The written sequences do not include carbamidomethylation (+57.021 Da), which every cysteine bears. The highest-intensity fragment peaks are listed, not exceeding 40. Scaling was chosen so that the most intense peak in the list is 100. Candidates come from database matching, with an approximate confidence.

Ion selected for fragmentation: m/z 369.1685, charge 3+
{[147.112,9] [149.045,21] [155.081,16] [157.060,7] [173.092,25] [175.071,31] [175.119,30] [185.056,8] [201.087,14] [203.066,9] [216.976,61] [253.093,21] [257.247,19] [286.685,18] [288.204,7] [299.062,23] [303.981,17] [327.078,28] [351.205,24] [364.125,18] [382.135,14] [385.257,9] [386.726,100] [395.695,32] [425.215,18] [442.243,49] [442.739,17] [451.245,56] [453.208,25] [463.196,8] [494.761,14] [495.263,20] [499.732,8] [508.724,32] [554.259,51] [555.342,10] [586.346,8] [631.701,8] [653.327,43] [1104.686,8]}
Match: AEDHVESYR [99%]
Modifications: none
Precursor mass error: +0.1 ppm
Share of listed intensity explained: 32%
Cleavages seen: 6 of 8
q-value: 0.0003
Protein match: NFX1-type zinc finger-containing protein 1 (ZNFX1, E1BN24)
Position in protein: 327-335
Protein's organism: Bos taurus
Neutral mass: 1104.484 Da
Fragment annotation:
{[147.112,9](none) [149.045,21](none) [155.081,16](none) [157.060,7](none) [173.092,25](a2) [175.071,31](none) [175.119,30](y1) [185.056,8](none) [201.087,14](b2) [203.066,9](none) [216.976,61](none) [253.093,21](none) [257.247,19](none) [286.685,18](none) [288.204,7](none) [299.062,23](none) [303.981,17](none) [327.078,28](none) [351.205,24](none) [364.125,18](int EDH-H2O) [382.135,14](int EDH) [385.257,9](none) [386.726,100](none) [395.695,32](y6++) [425.215,18](y3) [442.243,49](none) [442.739,17](none) [451.245,56](none) [453.208,25](y7++) [463.196,8](none) [494.761,14](none) [495.263,20](none) [499.732,8](none) [508.724,32](y8-H2O++) [554.259,51](y4) [555.342,10](none) [586.346,8](none) [631.701,8](none) [653.327,43](y5) [1104.686,8](none)}

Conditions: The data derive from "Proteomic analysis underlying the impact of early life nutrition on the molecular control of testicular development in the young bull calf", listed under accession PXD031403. Organism of origin: Bos taurus. Recorded for this sample: material: testes parenchyma. The proteins underwent trypsin digestion. Precursors were fragmented using HCD; instrument: Q Exactive.